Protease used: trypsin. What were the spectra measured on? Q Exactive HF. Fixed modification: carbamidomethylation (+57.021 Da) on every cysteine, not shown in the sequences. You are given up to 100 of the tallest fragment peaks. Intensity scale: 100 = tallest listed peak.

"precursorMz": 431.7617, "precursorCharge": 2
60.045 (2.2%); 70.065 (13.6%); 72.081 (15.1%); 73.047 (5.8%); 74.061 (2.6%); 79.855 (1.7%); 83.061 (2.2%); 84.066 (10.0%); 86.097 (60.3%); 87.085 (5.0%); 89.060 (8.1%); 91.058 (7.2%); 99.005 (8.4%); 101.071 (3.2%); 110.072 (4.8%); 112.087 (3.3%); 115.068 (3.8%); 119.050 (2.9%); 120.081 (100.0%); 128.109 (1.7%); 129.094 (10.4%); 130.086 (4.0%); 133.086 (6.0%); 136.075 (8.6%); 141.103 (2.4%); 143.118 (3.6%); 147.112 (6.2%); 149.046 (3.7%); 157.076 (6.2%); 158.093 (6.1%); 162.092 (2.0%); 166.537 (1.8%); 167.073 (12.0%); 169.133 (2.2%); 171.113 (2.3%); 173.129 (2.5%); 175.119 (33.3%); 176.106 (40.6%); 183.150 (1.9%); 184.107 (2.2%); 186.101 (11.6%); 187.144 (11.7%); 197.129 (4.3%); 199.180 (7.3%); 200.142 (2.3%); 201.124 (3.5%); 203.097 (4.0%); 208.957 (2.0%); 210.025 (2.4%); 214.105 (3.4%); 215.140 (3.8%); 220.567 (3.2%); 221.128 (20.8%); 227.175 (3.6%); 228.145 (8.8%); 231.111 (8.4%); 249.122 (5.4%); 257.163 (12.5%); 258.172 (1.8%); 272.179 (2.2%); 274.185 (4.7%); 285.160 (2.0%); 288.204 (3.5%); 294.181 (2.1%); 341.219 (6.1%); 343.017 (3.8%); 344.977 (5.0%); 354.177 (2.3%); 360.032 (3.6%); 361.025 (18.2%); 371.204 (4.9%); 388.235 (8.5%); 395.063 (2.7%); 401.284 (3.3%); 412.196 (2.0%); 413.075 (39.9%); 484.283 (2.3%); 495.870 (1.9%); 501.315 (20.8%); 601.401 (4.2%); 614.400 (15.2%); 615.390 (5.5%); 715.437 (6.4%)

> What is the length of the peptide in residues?
7 residues.

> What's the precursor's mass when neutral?
First m/z − 1.00728, then × 2: 861.509 Da.

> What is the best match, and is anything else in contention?
FTILNVR (prob. 99%)

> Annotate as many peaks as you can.
- imm(V), 72.081
- imm(T), 74.061
- imm(L/I), 86.097
- imm(R-NH3), 112.087
- imm(F), 120.081
- y1-NH3+, 158.093
- y1+, 175.119
- int TI-CO, 187.144
- int TI-H2O, 197.129
- int IL-CO, 199.180
- int TI, 215.140
- a2+, 221.128
- int IL, 227.175
- b2-H2O+, 231.111
- b2+, 249.122
- y2-NH3+, 257.163
- y2+, 274.185
- int ILN, 341.219
- y3-NH3+, 371.204
- y3+, 388.235
- y4-NH3+, 484.283
- y4+, 501.315
- y5+, 614.400
- y6+, 715.437

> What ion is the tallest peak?
Peak m/z 120.081 -> imm(F): the immonium ion of phenylalanine.

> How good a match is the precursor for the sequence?
That is an error of +1.9 ppm, since the calculated m/z is 431.7609.

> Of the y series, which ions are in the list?
y1, y2, y3, y4, y5 and y6.